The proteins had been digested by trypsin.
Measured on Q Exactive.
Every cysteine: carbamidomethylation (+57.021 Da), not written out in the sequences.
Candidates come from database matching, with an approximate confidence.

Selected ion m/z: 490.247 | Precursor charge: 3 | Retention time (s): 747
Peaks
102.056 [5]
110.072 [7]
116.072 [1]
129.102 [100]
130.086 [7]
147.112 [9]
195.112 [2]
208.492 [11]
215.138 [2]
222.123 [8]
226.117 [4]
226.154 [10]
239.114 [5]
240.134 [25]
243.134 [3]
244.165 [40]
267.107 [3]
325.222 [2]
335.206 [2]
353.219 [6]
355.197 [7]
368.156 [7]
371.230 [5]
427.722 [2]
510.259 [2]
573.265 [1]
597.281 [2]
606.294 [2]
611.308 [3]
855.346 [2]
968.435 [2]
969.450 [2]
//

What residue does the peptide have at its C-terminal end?
K (lysine).

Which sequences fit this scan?
EKIEDDKTHEPK
Confidence: very high

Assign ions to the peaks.
| m/z | ion |
|---|---|
| 102.056 | a(1) |
| 110.072 | immonium H |
| 129.102 | y(1)-H2O |
| 130.086 | y(1)-NH3 |
| 147.112 | y(1) |
| 215.138 | IE-CO internal |
| 226.154 | y(2)-H2O |
| 239.114 | TH internal |
| 240.134 | b(2)-H2O |
| 243.134 | IE internal |
| 244.165 | y(2) |
| 267.107 | HE internal |
| 353.219 | b(3)-H2O |
| 355.197 | y(3)-H2O |
| 368.156 | THE internal |
| 371.230 | b(3) |
| 427.722 | y(7)++ |
| 510.259 | y(4) |
| 597.281 | b(5)-H2O |
| 606.294 | y(10)++ |
| 611.308 | y(5) |
| 969.450 | y(8) |

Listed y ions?
y1, y2, y4, y5, y7, y8 and y10.

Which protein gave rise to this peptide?
Scol-GGT (A0A646QER6), residues 359 to 370; the same sequence is also encoded elsewhere (other genes: 1).